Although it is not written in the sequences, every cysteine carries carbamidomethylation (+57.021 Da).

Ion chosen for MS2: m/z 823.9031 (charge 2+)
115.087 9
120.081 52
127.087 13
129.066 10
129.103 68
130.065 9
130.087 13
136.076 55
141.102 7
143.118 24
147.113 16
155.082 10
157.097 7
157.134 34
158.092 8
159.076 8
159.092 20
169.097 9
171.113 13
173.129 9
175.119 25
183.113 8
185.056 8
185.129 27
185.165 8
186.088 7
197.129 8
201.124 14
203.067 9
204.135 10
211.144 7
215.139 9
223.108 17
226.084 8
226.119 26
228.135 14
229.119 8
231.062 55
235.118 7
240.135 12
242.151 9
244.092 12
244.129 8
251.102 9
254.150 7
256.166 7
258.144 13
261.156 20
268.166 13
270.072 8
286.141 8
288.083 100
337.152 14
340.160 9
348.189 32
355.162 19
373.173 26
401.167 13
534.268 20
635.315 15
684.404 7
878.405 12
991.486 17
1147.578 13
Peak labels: 147.113 = y1 +K; 204.135 = y2 +G; 261.156 = y3 +G; 348.189 = y4 +S; 534.268 = y5 +W; 635.315 = y6 +T; 878.405 = y8 +NE; 991.486 = y9 +L; 1147.578 = y11 +GV; 231.062 = b2 +DD; 288.083 = b3 +G; 401.167 = b4 +I; 129.103 = y1-H2O; 130.087 = y1-NH3; 244.129 = y3-NH3; 270.072 = b3-H2O; 203.067 = a2; 373.173 = a4; 256.166 = internal VGV; 286.141 = internal DGI; 159.092 = imm. W
Assignment: DDGIVGVLNETWSGGK (confidence 99%)
Modified residues: none
Molecular formula: C71H111N19O26
Share of listed intensity explained: 45%
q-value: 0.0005
Neutral mass: 1645.792 Da
Stretches of unproven order: G6-V7, N9-E10

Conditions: Protein digestion was performed with trypsin. Fragmentation was carried out by HCD.